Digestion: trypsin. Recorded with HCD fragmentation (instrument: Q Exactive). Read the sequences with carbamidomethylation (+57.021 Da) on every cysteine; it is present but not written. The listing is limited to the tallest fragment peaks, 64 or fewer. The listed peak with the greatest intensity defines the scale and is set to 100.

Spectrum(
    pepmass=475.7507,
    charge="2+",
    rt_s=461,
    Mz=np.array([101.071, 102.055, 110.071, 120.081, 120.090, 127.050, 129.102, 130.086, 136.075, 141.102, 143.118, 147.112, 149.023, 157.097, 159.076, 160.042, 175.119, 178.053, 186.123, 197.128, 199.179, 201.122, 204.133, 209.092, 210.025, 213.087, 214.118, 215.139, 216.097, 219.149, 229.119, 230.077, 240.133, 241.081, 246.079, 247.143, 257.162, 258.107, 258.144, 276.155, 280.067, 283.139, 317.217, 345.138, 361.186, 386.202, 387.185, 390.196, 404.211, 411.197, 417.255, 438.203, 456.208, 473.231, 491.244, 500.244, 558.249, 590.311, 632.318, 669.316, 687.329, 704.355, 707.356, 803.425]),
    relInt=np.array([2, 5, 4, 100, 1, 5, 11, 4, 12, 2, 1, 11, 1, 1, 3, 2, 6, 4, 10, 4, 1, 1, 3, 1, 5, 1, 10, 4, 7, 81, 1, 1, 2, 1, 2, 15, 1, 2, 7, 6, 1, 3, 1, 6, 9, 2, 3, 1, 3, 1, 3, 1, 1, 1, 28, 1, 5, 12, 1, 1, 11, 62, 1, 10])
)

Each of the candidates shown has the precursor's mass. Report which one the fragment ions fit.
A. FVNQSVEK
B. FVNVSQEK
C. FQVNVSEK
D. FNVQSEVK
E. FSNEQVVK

B, sequence FVNVSQEK. Count of matched b and y ions: 7 for A, 9 for B, 3 for C, 4 for D and 2 for E.

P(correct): 99%
Fragment annotation:
mz,ion
120.081,imm F
219.149,a2
704.355,y6
491.244,y4
247.143,b2
590.311,y5
147.112,y1
687.329,y6-NH3
129.102,y1-H2O
214.118,int. VN
186.123,int. VN-CO
803.425,y7
361.186,b3
258.144,y2-H2O
216.097,int. SQ
345.138,int. SQE
276.155,y2
102.055,imm E
130.086,y1-NH3
404.211,y3
387.185,y3-NH3
101.071,imm Q
386.202,y3-H2O
258.107,int. QE
473.231,y4-H2O